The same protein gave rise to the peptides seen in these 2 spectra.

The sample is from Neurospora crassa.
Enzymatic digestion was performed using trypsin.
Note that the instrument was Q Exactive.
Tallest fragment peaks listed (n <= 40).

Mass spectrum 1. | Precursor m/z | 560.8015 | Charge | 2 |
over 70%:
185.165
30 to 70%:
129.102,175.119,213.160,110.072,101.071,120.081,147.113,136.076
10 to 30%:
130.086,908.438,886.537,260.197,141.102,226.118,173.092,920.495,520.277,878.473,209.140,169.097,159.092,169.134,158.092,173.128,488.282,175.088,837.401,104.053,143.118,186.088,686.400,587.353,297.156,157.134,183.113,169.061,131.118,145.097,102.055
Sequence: VLATTDMEIK [firm]
Peak assignments: 102.055 imm(E) | 104.053 imm(M) | 129.102 y1-18 | 130.086 y1-17 | 147.113 y1 | 185.165 a2 | 213.160 b2 | 260.197 y2 | 520.277 y4 | 837.401 y7 | 908.438 y8

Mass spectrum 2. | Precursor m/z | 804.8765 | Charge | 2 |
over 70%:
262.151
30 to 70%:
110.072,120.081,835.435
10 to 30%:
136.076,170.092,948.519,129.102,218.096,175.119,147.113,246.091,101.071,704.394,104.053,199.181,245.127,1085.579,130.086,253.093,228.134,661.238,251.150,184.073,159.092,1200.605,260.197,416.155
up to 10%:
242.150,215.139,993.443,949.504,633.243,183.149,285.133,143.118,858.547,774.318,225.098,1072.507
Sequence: NMYDHLMTLLDSR [firm]
Peak assignments: 104.053 imm(M) | 110.072 imm(H) | 136.076 imm(Y) | 175.119 y1 | 215.139 int(TL) | 218.096 a2 | 225.098 int(DH-28) | 245.127 y2-17 | 246.091 b2 | 251.150 int(HL) | 253.093 int(DH) | 262.151 y2 | 416.155 int(YDH) | 633.243 a5 | 661.238 b5 | 704.394 y6 | 774.318 b6 | 835.435 y7 | 948.519 y8 | 1085.579 y9 | 1200.605 y10

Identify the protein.
1,3-beta-glucan synthase (do, Q7S0A7).